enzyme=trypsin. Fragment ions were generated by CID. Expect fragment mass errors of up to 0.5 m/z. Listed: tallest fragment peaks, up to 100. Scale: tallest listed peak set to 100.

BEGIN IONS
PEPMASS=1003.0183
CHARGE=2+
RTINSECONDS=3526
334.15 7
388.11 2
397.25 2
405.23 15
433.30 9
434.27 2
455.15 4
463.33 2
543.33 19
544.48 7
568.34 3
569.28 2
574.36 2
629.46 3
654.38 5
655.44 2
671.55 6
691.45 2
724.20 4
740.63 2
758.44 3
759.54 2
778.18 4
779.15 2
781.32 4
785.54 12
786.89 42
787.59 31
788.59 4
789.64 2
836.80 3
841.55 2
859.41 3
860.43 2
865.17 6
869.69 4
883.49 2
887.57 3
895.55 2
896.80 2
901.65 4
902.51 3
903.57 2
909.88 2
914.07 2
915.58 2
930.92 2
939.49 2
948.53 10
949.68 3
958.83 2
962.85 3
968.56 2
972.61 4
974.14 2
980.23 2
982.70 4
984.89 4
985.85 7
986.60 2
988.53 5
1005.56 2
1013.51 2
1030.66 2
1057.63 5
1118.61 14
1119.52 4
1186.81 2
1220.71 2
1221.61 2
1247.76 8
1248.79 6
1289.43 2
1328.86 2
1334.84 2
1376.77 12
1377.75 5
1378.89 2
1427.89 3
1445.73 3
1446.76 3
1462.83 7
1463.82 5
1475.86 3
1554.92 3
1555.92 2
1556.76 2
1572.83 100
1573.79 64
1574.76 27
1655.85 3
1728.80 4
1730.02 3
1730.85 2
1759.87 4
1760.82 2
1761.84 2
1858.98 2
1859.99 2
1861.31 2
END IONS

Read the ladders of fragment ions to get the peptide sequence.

The neutral mass of the precursor (m/z 1003.0183, 2+) is 2004.022 Da.

y series (read from the C-terminus; start 19.018, water plus a proton):
y ion 543.33: +524.31 = a stretch that the mass alone does not identify
y ion 671.55: +128.22 = K/Q
y ion 785.54: +113.99 = N
y ion 948.53: +162.99 = Y
y ion 1005.56: +57.03 = G
y ion 1118.61: +113.05 = L/I
y ion 1247.76: +129.15 = E
y ion 1376.77: +129.01 = E
y ion 1475.86: +99.09 = V
y ion 1572.83: +96.97 = P
Subtract the last y ion from the whole peptide (MH+): 432.20 = a stretch that the mass alone does not identify

Take a proton (1.007) as the start and read the b series from the N-terminus:
b ion 334.15: +333.14 = a gap consistent with F + W, or M(+15.99) + W
b ion 433.30: +99.15 = V
b ion 629.46: +196.16 = a gap consistent with P + V
b ion 758.44: +128.98 = E
b ion 887.57: +129.13 = E
b ion 1057.63: +170.06 = a gap consistent with A + V, or G + L/I
b ion 1220.71: +163.08 = Y
b ion 1462.83: +242.12 = a gap consistent with E + L/I, or K/Q + N
b ion 1759.87: +297.04 = a stretch that the mass alone does not identify
b ion 1858.98: +99.11 = V
Between the last b ion and the whole peptide (MH+ - H2O): 128.04 = K/Q

Together the steps give [gap 333.14]VPVEELGYN(K/Q)[gap 297.04]V(K/Q), with each open stretch written as its mass. Any L could be I.

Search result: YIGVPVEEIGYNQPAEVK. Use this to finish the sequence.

333.14 = YIG (calculated 333.169)
297.04 = PAE (calculated 297.132)
Peptide mass: 2004.020 Da (calculated).

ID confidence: confident
Ions assigned:
334.15: b3
405.23: a4
433.30: b4
434.27: b4 isotope
543.33: y5
544.48: y5 isotope
629.46: b6
654.38: y6-NH3
655.44: y6-NH3 isotope
671.55: y6
758.44: b7
785.54: y7
786.89: y14++
865.17: y16++
887.57: b8
948.53: y8
949.68: y8 isotope
972.61: a9
982.70: b9-H2O
988.53: y9-NH3
1005.56: y9
1057.63: b10
1118.61: y10
1119.52: y10 isotope
1220.71: b11
1247.76: y11
1248.79: y11 isotope
1376.77: y12
1377.75: y12 isotope
1445.73: b13-NH3
1446.76: b13-NH3 isotope
1462.83: b13
1463.82: b13 isotope
1475.86: y13
1554.92: y14-H2O
1572.83: y14
1573.79: y14 isotope
1759.87: b16
1760.82: b16 isotope
1858.98: b17
1859.99: b17 isotope